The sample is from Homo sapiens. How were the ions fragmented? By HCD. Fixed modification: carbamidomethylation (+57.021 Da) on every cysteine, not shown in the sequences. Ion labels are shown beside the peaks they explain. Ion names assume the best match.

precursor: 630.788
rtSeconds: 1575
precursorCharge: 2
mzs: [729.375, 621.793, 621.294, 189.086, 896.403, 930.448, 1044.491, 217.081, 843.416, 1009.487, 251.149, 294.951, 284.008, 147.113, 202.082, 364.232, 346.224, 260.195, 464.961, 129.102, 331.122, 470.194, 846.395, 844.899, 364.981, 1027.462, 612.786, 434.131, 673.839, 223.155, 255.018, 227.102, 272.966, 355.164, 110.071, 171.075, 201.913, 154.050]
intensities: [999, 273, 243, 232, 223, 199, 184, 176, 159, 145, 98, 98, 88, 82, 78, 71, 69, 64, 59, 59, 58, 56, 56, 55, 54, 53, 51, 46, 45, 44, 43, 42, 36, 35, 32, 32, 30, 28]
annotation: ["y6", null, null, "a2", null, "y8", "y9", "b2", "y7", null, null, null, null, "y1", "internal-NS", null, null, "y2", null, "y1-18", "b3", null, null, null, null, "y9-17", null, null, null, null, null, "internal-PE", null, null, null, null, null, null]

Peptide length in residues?
Length: 11 residues.

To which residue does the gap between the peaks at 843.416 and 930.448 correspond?
That is a gap of 87.032, so it matches serine (S) (residue mass 87.032).

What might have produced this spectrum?
SENSNPEQDLK - 99%

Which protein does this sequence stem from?
POTE ankyrin domain family member B2 (POTEB2, H3BUK9), residues 333 to 343; number of other genes with the same peptide: 11.

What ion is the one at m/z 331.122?
m/z 331.122: b3, the first 3 residues (SEN), charge 1+.

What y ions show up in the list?
y1, y2, y6, y7, y8 and y9.

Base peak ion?
The peak at m/z 729.375 comes from y6, that is, the last 6 residues (PEQDLK), charge 1+.